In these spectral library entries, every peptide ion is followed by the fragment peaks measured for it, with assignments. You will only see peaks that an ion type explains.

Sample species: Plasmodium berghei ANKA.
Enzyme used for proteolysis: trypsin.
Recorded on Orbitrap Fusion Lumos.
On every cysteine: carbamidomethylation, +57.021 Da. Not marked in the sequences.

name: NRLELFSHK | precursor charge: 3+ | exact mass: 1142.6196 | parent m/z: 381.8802
idx,mz,I(rel),annotation
1,110.071,45,imm H
2,120.081,100,imm F
3,129.102,31,y1-H2O
4,130.086,17,y1-NH3
5,147.113,24,y1
6,225.099,48,int(SH)
7,254.126,30,b2-NH3
8,259.641,13,y4^2+
9,266.162,17,y2-H2O
10,271.152,55,b2
11,284.172,29,y2
12,356.242,12,a3
13,371.204,36,y3
14,372.168,15,int(FSH)
15,384.236,31,b3
16,485.285,33,a4
17,496.255,11,b4-NH3
18,500.260,12,y4-H2O
19,513.280,99,b4
20,518.273,39,y4
21,598.369,14,a5
22,626.364,34,b5
23,631.358,10,y5
Chance of being right: 0.99

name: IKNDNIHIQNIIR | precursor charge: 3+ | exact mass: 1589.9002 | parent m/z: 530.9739
idx,mz,I(rel),annotation
1,175.120,19,y1
2,344.121,19,int(NDN)
3,447.272,30,y7^2+
4,493.281,30,y12^3+
5,493.616,34,y12^3+ 13C
6,560.836,14,y9^2+
7,618.344,16,y10^2+
8,643.388,31,y5
9,666.861,17,y11-NH3^2+
10,675.370,62,y11^2+
11,675.872,100,y11^2+ 13C
12,739.420,41,y12^2+
13,756.476,55,y6
14,893.533,58,y7
Chance of being right: 0.99